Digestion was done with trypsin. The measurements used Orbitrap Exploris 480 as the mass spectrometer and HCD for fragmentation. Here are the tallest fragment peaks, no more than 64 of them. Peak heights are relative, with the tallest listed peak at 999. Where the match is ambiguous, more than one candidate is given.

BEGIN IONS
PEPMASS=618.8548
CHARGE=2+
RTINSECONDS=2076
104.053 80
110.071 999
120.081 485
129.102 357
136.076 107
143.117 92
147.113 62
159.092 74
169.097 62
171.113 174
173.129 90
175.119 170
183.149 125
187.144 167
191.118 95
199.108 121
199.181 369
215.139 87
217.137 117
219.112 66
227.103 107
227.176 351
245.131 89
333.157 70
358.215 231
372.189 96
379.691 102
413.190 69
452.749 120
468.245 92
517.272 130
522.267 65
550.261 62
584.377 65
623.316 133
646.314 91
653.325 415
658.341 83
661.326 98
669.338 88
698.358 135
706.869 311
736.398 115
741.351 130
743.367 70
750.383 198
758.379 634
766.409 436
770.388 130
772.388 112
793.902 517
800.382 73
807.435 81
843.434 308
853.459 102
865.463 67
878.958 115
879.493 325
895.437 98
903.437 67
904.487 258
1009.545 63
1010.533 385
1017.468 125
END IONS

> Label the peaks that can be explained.
147.113: y1; 468.245: y4; 653.325: y6; 766.409: y7; 879.493: y8; 1010.533: y9; 227.176: b2; 358.215: b3; 129.102: y1-18; 199.181: a2; 104.053: Imm-M; 136.076: Imm-Y

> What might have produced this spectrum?
1. LLMLLGQSAYK (99%)
Likely also present: FANMTFEAFR/2 at m/z 617.29, with 175.119: y1; 219.112: b2; 333.157: b3; 522.267: y4; 669.338: y5; 770.388: y6